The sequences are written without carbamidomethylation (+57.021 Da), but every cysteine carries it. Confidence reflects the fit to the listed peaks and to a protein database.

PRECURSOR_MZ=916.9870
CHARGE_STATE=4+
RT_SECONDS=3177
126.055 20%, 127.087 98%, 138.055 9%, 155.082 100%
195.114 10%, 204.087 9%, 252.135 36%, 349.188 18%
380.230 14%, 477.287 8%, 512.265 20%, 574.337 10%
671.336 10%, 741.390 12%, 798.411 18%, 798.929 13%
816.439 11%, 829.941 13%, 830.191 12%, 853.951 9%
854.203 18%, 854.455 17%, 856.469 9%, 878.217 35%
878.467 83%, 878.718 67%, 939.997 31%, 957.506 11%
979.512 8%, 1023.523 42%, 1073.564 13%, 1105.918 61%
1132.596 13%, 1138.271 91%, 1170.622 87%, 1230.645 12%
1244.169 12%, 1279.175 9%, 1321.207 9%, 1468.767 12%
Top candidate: GPPPPPGKPQGPPPQGGNKPQGPPPPGKPQGPPAQGGSK at M+1
Posterior probability: 90%
Mods: none; Chemical formula: C164H255N49O47; Cleavages seen: 12 of 38; Organism: Homo sapiens
Ions assigned: 155.082 b2, 127.087 a2, 1138.271 y36³⁺, 1170.622 y37³⁺, 878.467 y37⁴⁺ 13C, 878.718 y37⁴⁺ 13C2, 1105.918 y35³⁺, 1023.523 y11, 252.135 b3, 878.217 y37⁴⁺, 939.997 y20²⁺, 512.265 y11²⁺, 798.411 y9, 854.203 y36⁴⁺ 13C, 349.188 b4, 854.455 y36⁴⁺ 13C2, 380.230 internal-PPGK, 1073.564 y34³⁺, 798.929 y17²⁺, 1230.645 y26²⁺, 1468.767 y31²⁺, 741.390 y8, 195.114 internal-PP, 574.337 internal-PPPPGK, 1321.207 b28²⁺, 1279.175 y27²⁺, 853.951 y36⁴⁺, 979.512 y31³⁺, 477.287 internal-PPPGK

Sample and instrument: Sample source (organism): Homo sapiens. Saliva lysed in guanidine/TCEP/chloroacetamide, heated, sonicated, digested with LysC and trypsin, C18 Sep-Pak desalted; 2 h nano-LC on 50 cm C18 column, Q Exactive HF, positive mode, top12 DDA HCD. Sample details: material: stimulated saliva; extract: LysC and trypsin digest; method: nano-LC C18 reversed phase, Q Exactive HF, top12 DDA HCD. The spectra were recorded with HCD fragmentation.